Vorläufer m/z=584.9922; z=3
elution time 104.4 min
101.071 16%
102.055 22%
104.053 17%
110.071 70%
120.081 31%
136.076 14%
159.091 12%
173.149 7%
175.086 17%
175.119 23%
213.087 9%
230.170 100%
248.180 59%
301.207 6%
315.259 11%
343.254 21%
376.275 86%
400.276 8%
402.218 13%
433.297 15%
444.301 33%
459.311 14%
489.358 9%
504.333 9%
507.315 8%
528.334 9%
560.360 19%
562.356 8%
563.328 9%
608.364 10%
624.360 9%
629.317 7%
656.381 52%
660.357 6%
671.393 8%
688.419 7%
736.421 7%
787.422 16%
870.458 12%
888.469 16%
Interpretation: [TMT6plex]-ITPDMTLQTM[Oxidation]K[TMT6plex]
Estimated probability: 0.90
Could also be: [TMT6plex]-ITPDM[Oxidation]TLQTMK[TMT6plex] - 0.05
Modified residues: a TMT 6/10/11-plex tag on the N-terminus, oxidation on M10 and a TMT 6/10/11-plex tag on K11
Molecular formula: C70[13C]8H135N15[15N]2O23S2
Bond coverage: 7 of 10
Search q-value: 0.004
Protein's organism: Mus musculus
Neutral mass: 1751.955 Da
Residues whose order the peaks leave open: P3-D4, L7-Q8, T9-M10
Annotated peaks (top candidate): 376.275 is y1 | 624.360 is y3 | 343.254 is b1 | 444.301 is b2 | 656.381 is b4 | 787.422 is b5 | 888.469 is b6 | 459.311 is y2-CH4SO | 560.360 is y3-CH4SO | 688.419 is y4-CH4SO | 870.458 is b6-H2O | 315.259 is a1 | 101.071 is Imm-Q | 104.053 is Imm-M | 230.170 is tag ion

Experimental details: organism=Mus musculus. Recorded for this sample: material: primary lung fibroblasts; tmt channels: control, hypoosmotic, hyperosmotic, low temperature, high temperature (duplicates) mixed in one run. Proteins were digested with trypsin. Setup: Q Exactive, HCD.